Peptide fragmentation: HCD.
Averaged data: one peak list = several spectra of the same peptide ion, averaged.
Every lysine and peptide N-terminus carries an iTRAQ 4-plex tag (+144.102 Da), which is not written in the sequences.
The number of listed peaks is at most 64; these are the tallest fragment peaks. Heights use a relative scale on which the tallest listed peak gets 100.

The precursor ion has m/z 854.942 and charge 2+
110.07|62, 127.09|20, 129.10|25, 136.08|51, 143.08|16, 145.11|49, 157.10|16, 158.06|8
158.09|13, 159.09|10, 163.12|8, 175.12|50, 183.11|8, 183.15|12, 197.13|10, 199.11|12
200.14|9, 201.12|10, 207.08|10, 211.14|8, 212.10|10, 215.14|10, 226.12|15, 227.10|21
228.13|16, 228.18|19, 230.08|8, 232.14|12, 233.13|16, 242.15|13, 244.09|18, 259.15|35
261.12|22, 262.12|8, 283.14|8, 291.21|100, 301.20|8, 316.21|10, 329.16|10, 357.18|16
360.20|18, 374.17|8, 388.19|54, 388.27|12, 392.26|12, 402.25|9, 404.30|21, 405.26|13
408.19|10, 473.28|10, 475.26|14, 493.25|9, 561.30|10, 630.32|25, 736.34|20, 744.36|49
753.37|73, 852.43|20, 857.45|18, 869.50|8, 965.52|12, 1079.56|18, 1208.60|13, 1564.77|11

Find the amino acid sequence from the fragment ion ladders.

The 2+ precursor at m/z 854.942 corresponds to a neutral mass of 1707.869 Da.

Take water plus a proton (19.018) as the start and read the y series from the C-terminus:
y1 175.12: +156.10 = R
y2 232.14: +57.02 = G
y4 493.25: +261.11 = a gap, perhaps F + N
y6 753.37: +260.12 = a gap, perhaps L/I + M(+15.99), or P + Y
y7 852.43: +99.06 = V
y8 965.52: +113.09 = L/I
y9 1079.56: +114.04 = N
y10 1208.60: +129.04 = E
The last y ion falls 500.28 short of MH+, which corresponds to a stretch that the mass alone does not identify

b series | from N-terminus | start H+ (1.007):
b1 259.15: +258.14 = N with the terminal +144.10
b2 388.19: +129.04 = E
b4 630.32: +242.13 = a gap, perhaps E + L/I
b5 744.36: +114.04 = N
b6 857.45: +113.09 = L/I

Across the two ladders, b 388.19 to the complement of y 1208.60: 113.09 = L/I

These singly charged ions give only part of the sequence: NELENLV{260.12}{261.11}GR. Each L may be isoleucine.

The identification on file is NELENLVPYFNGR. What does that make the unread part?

260.12: PY, 260.116 by calculation
261.11: FN, 261.111 by calculation
Whole peptide: calculated 1707.870 Da, measured 1707.869.

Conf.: 99%
Ions assigned:
- Y immonium, 136.08
- whole tag, 145.11
- y1-NH3, 158.09
- y1, 175.12
- int. VP, 197.13
- int. NL-CO, 200.14
- int. NL, 228.13
- y2, 232.14
- int. PY-CO, 233.13
- int. EN, 244.09
- b1, 259.15
- int. PY, 261.12
- int. FN, 262.12
- y3-NH3, 329.16
- int. LEN, 357.18
- a2, 360.20
- b2, 388.19
- int. PYF, 408.19
- a3, 473.28
- y4, 493.25
- b4, 630.32
- y6-NH3, 736.34
- b5, 744.36
- y6, 753.37
- y7, 852.43
- b6, 857.45
- y8, 965.52
- y9, 1079.56
- y10, 1208.60